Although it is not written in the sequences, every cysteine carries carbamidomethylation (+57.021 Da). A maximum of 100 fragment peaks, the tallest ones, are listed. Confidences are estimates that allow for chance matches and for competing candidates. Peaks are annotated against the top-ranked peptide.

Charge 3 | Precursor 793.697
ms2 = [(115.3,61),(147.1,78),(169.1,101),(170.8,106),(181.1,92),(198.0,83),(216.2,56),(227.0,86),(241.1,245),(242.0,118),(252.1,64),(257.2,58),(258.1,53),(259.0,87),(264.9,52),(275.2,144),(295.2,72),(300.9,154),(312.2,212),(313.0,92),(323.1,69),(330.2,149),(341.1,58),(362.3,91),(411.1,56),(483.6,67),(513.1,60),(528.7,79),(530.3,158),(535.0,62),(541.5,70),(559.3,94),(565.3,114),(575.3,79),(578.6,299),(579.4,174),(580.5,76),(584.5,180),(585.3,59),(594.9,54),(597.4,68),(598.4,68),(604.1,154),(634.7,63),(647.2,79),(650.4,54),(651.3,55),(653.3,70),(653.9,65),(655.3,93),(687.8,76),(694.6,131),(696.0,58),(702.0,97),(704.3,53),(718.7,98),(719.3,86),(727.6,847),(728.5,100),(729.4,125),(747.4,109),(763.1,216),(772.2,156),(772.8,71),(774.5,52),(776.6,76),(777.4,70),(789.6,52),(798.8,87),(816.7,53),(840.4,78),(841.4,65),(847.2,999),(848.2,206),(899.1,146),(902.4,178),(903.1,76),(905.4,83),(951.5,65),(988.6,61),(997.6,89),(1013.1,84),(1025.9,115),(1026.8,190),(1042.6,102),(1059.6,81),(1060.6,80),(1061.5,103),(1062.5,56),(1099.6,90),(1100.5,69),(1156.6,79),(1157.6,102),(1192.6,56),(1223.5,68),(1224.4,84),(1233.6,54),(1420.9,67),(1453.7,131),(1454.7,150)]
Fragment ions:
147.1 y_1
275.2 y_2
584.5 y_5
655.3 y_6
840.4 y_8
1042.6 y_10
1099.6 y_11
650.4 y_13²⁺
1453.7 y_15
727.6 y_15²⁺
763.1 y_16²⁺
798.8 y_17²⁺
847.2 y_18²⁺
565.3 y_18³⁺
1025.9 y_22²⁺
259.0 b_2
330.2 b_3
559.3 b_6
257.2 y_2-H2O
241.1 b_2-H2O
312.2 b_3-H2O
696.0 b_16-H2O²⁺
1100.5 y_11+i
Peptide: [Carbamyl]-NTAGGDQPAAPGTVGAMNAAGHDQK
Conf.: probable
Molecular formula: C95H151N33O37S
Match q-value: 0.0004
From protein: Exopolysaccharide production protein YjbE (BK022_15175, A0A1S1P7Y3)
Protein's organism: Methylorubrum extorquens

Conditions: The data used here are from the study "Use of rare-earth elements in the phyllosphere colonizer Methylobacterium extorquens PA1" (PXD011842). The sample was sourced from Methylorubrum extorquens PA1. The sample: strain: PA1; material: bacterial cells. Proteins were subjected to digestion with trypsin. Instrument: Orbitrap Fusion, HCD. Expect fragment mass errors of up to 0.5 m/z.